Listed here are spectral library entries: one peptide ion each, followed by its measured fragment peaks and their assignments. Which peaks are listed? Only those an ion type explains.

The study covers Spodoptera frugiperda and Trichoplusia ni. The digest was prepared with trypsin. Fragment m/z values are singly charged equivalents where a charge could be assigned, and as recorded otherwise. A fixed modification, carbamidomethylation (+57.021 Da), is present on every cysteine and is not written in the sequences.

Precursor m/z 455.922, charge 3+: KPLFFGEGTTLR
120.0811	636	imm(F)
131.0813	13	internal GT-CO
141.0655	26	internal GT-H2O
158.0929	18	y1-NH3
159.0766	103	internal GT
175.1196	191	y1
183.1494	98	internal PL-CO
186.1235	19	y3-H2O 2+
187.0718	120	internal GE
197.1279	16	internal TL-H2O
205.0981	17	internal FG
208.1446	12	b2-H2O
209.1292	16	b2-NH3
211.1444	205	internal PL
215.1380	15	internal TL
226.1552	117	b2
236.6483	20	y4-H2O 2+
245.6515	18	y4 2+
271.1762	48	y2-NH3
288.2043	204	y2
321.2279	109	b3-H2O
334.1388	25	internal FGE
339.2396	139	b3
358.2148	150	internal PLF
372.2257	17	y3-NH3
389.2510	475	y3
458.3136	14	a4
468.2957	85	b4-H2O
472.2837	20	y4-H2O
486.3081	751	b4
490.2999	277	y4
505.2831	43	internal PLFF
529.3087	423	y5-H2O
547.3210	999	y5
615.3677	14	b5-H2O
633.3771	233	b5
658.3546	126	y6-H2O
662.3987	15	a6
676.3632	118	y6
690.3997	500	b6
715.3680	326	y7-H2O
733.3837	283	y7
862.4444	61	y8-H2O
876.4550	59	b8
880.4490	23	y8
1009.5142	41	y9-H2O
1122.5848	14	y10-H2O
Assignment confidence: 99%